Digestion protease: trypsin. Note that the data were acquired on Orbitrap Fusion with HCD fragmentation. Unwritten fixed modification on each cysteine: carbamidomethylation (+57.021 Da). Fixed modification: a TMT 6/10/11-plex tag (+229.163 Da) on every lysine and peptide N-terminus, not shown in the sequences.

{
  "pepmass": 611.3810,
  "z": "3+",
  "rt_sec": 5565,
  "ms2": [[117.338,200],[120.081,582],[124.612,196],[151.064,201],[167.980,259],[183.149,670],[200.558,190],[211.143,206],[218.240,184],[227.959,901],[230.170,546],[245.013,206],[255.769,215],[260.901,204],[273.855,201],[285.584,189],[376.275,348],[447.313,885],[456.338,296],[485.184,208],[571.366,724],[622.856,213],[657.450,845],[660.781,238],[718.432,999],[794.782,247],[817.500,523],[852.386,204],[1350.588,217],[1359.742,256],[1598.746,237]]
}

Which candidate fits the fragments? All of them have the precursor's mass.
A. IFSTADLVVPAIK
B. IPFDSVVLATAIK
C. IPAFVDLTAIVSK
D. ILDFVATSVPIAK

Answer: D (ILDFVATSVPIAK).

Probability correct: 99%
Fragment ions: 376.275 y1+ +K | 447.313 y2+ +A | 657.450 y4+ +PI | 456.338 b2+ +IL | 571.366 b3+ +D | 718.432 b4+ +F | 817.500 b5+ +V | 183.149 internal-PI-CO | 211.143 internal-PI | 120.081 imm(F) | 230.170 tag ion